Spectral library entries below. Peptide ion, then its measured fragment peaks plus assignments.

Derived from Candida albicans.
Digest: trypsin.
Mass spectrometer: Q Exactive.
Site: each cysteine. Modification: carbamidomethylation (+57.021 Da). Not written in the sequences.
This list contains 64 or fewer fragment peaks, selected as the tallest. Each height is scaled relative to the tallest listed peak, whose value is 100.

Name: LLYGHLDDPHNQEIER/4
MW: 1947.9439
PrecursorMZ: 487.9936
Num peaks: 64
136.071 22
155.118 5
166.061 6
175.119 13 y1
183.113 7
191.118 18
195.087 5
199.181 19 a2
200.139 34
207.125 4
219.113 13
227.175 4 b2
228.134 5
235.121 15
251.150 3
265.118 5
275.171 3
283.144 3
293.113 3
308.173 3 int(GHL)
332.197 3
358.150 10 int(YGH)
386.203 3
388.165 5
390.246 3
417.247 4 y3
418.994 4
443.240 3
471.234 6 int(LYGH)
481.205 12 int(HLDD)
502.755 4 y8-18^2+
504.293 5
515.334 10
533.257 13
538.224 13
546.287 5 y4
586.267 3
586.366 37
646.342 29
667.353 6
674.344 11 y5
697.317 3
701.288 22
731.362 4
733.370 3
746.398 100
759.425 38
764.371 3
771.369 10 y6-17
781.394 19
788.390 62 y6
814.375 11
869.468 40
871.461 9
892.429 9
893.417 3
907.419 3
910.438 22
925.449 58 y7
935.435 16
936.419 3
1005.482 7 y8-17
1022.500 90 y8
1073.513 19
How sure: almost certain, 99%

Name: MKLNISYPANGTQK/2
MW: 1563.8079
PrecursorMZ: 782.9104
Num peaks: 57
110.071 2
129.102 57 y1-18
130.086 3 y1-17
136.075 2 immonium Y
147.113 6 y1
172.108 2
187.144 4
210.237 2
215.121 3
224.176 4
228.134 9 int(LN)
240.133 3
252.171 3
258.145 6 y2-17
260.143 14 b2
269.123 3
270.182 12
275.171 4 y2
279.819 3
283.141 4 int(PAN)
286.720 3
340.161 3 int(PANG)
355.217 11 b3-18
367.201 6
368.964 3
373.226 20 b3
384.225 4
406.171 4
415.229 4 y4-18
423.202 4
433.242 6 y4
438.906 4
441.207 3 int(PANGT)
470.246 4 b4-17
487.270 7 b4
547.284 22 y5
569.264 6
572.355 5 a5
600.355 5 b5
681.341 4
697.363 7 y7-18
698.356 14
699.342 5
715.373 100 y7
717.892 2
723.386 5
860.407 5
861.422 5
878.442 23 y8
948.447 8 y9-17
965.465 72 y9
967.462 6
1078.559 17 y10
1192.606 20 y11
1305.685 19 y12
1433.774 11 y13
1476.454 6
How sure: almost certain, 99%